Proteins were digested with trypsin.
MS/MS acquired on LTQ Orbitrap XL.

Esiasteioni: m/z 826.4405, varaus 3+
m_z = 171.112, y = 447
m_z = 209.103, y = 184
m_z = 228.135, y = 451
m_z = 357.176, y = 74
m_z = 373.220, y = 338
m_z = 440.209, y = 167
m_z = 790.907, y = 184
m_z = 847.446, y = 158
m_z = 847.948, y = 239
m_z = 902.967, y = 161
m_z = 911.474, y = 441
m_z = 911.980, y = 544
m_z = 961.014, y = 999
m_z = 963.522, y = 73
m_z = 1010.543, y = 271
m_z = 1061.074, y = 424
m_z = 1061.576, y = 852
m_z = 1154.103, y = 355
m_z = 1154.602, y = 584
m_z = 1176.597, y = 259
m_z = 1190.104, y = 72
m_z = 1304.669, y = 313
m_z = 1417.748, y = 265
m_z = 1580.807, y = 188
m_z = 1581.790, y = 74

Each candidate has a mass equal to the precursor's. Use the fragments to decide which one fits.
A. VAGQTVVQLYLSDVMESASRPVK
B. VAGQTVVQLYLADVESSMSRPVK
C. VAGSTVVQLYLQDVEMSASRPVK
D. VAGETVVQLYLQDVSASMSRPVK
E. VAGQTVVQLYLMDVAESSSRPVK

D, VAGETVVQLYLQDVSASMSRPVK.

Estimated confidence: 0.99
Fragment ions:
y17^2 961.014
y10 1061.576
y21^2 iso1 1154.602
y16^2 iso1 911.980
b3 228.135
b2 171.112
y16^2 911.474
y19^2 1061.074
y21^2 1154.103
y12 1304.669
y18^2 1010.543
y13 1417.748
y11 1176.597
y15^2 iso1 847.948
y14 1580.807
y14^2 790.907
b5-18 440.209
y16-17^2 902.967
y15^2 847.446
b4 357.176